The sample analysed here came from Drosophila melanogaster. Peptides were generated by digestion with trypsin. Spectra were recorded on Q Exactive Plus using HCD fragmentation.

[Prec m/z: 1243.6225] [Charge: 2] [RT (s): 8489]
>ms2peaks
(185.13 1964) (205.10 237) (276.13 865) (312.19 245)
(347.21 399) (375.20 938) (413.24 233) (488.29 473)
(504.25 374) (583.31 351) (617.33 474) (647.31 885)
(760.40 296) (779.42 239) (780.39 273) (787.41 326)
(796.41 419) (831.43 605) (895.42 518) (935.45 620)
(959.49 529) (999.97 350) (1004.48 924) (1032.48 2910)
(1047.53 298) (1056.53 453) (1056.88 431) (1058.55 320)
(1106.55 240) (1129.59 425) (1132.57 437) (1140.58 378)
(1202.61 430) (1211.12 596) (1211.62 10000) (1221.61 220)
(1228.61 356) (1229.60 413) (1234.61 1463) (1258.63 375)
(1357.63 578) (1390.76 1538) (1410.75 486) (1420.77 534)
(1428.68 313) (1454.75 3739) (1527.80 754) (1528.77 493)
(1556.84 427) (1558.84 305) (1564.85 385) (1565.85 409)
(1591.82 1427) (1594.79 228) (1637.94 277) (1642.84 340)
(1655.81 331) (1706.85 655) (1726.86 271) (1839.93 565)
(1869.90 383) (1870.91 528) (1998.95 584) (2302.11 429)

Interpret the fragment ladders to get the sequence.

The precursor appears at m/z 1243.6225 with charge 2+; its neutral mass is 2485.230 Da.

The y series goes from the C-terminus, and its starting value is water plus a proton (19.018):
y1 185.13: +166.11 = R(+10.01)
y3 413.24: +228.11 = a gap consistent with D + L/I, or E + V, or M + P
y5 647.31: +234.07 = a gap consistent with M(+15.99) + S
y6 760.40: +113.09 = L/I
y7 831.43: +71.03 = A
y8 959.49: +128.06 = Q
y9 1058.55: +99.06 = V
y10 1129.59: +71.04 = A
y11 1258.63: +129.04 = E
y13 1454.75: +196.12 = a gap consistent with P + V
y14 1591.82: +137.07 = H
y15 1706.85: +115.03 = D
y16 1869.90: +163.05 = Y
y17 1998.95: +129.05 = E
From: last y ion; to: whole peptide (MH+); difference: 487.29 = a gap (residues unknown)

b ions in order from the N-terminus, measured from a proton (1.007):
b2 205.10: +204.09 = a gap consistent with F + G
b3 276.13: +71.03 = A
b4 375.20: +99.07 = V
b5 488.29: +113.09 = L/I
b6 617.33: +129.04 = E
b7 780.39: +163.06 = Y
b8 895.42: +115.03 = D
b9 1032.48: +137.06 = H
b11 1228.61: +196.13 = a gap consistent with P + V
b13 1428.68: +200.07 = a gap consistent with A + E
b15 1655.81: +227.13 = a gap consistent with A + R, or L/I + N, or Q + V
b16 1726.86: +71.05 = A
b17 1839.93: +113.07 = L/I
b 2302.11: +462.18 = a gap (residues unknown)
Final b -> MH+ less water: 166.12 = R(+10.01)

Together the steps give <gap 204.09>AVLEYDH<gap 196.13>EAVQAL<gap 234.07><gap 228.11>R(+10), with each open stretch written as its mass. Each L may be isoleucine.

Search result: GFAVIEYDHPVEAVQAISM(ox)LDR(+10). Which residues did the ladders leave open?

The gap of 204.09 is GF, calculated 204.090.
The gap of 196.13 is PV, calculated 196.121.
The gap of 234.07 is SM(ox), calculated 234.067.
The gap of 228.11 is LD, calculated 228.111.
Peptide mass: 2485.219 Da (calculated).

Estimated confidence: 99%
Fragment annotation: prec-CH4SO^2 = 1211.62; y13 = 1454.75; b9 = 1032.48; y1 = 185.13; y13-CH4SO = 1390.76; prec-H2O^2 = 1234.61; y14 = 1591.82; b4 = 375.20; a9 = 1004.48; y5 = 647.31; b3 = 276.13; y15 = 1706.85; y16^2 = 935.45; y7 = 831.43; y17 = 1998.95; b12 = 1357.63; b17 = 1839.93; y8 = 959.49; y16 isotope = 1870.91; b8 = 895.42; b6 = 617.33; b5 = 488.29; y18^2 = 1056.53; y20-H2O^2 = 1132.57; b21 = 2302.11; y10 = 1129.59; y14^2 = 796.41; b11 isotope = 1229.60; a4 = 347.21; y16 = 1869.90; y11 = 1258.63; b11 = 1228.61; y5-CH4SO = 583.31; y17^2 = 999.97; y15-CH4SO = 1642.84; b15 = 1655.81; y14-H2O^2 = 787.41; y9 = 1058.55; b13 = 1428.68; y6 = 760.40; b7 = 780.39; b16 = 1726.86; b2 = 205.10; y3 = 413.24